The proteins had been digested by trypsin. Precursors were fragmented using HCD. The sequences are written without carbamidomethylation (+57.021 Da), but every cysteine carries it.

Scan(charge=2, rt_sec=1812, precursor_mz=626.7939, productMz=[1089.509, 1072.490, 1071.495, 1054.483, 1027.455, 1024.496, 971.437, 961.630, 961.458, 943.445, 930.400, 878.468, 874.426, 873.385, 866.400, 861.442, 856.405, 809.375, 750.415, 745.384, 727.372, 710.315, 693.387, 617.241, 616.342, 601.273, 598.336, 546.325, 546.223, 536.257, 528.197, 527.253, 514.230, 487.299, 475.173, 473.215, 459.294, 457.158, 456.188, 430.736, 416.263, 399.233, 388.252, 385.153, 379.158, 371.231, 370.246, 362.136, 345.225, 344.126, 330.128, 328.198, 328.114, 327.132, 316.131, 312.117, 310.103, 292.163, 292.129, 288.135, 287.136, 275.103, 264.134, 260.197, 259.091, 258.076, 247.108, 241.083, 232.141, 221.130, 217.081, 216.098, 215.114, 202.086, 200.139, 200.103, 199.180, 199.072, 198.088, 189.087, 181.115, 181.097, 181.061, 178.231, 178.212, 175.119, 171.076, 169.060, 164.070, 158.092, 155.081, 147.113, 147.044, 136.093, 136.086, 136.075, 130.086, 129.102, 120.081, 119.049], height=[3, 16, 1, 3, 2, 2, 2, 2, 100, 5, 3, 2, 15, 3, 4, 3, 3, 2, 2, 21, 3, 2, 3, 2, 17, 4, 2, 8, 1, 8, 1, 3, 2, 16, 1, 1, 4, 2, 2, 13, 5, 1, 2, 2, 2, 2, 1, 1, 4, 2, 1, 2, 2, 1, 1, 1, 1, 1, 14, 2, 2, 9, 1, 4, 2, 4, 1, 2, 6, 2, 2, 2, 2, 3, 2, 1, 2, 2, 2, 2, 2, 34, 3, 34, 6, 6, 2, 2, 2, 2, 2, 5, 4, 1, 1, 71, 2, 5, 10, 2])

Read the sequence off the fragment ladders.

A neutral mass of 1251.573 Da follows from the precursor at m/z 626.7939 with charge 2+.

y series | from C-terminus | start H2O + H+ (19.018):
y1 175.119: +156.101 = R
y2 232.141: +57.022 = G
y3 345.225: +113.084 = L/I
y4 416.263: +71.038 = A
y5 487.299: +71.036 = A
y6 616.342: +129.043 = E
y7 745.384: +129.042 = E
y8 874.426: +129.042 = E
y9 961.458: +87.032 = S
y10 1089.509: +128.051 = Q
Going from the last y ion to the whole peptide (MH+): 163.07 = Y

b ladder (N-terminus first), start = proton (1.007):
b2 292.129: +291.122 = a gap that may be Q + Y (this step gives no order)
b3 379.158: +87.029 = S

Spectrum assigned to YQSEEEAALGR (calc. 1251.573 Da). Note that the steps do not separate L from I.

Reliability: 99%
Ions assigned:
imm Y: 136.075
y1-NH3: 158.092
y1: 175.119
int. SE-CO: 189.087
int. QS-H2O: 198.088
int. SE-H2O: 199.072
y2-NH3: 215.114
int. QS: 216.098
int. SE: 217.081
y2: 232.141
int. EE-H2O: 241.083
int. EE: 259.091
a2: 264.134
b2-NH3: 275.103
b2: 292.129
int. EEA-H2O: 312.117
y3-NH3: 328.198
int. EEA: 330.128
y3: 345.225
b3-NH3: 362.136
b3: 379.158
y4-NH3: 399.233
y4: 416.263
y5: 487.299
y10-H2O(2+): 536.257
y6-H2O: 598.336
y6: 616.342
y7-H2O: 727.372
y7: 745.384
y8: 874.426
y9-H2O: 943.445
y9: 961.458
y10-NH3: 1072.490
y10: 1089.509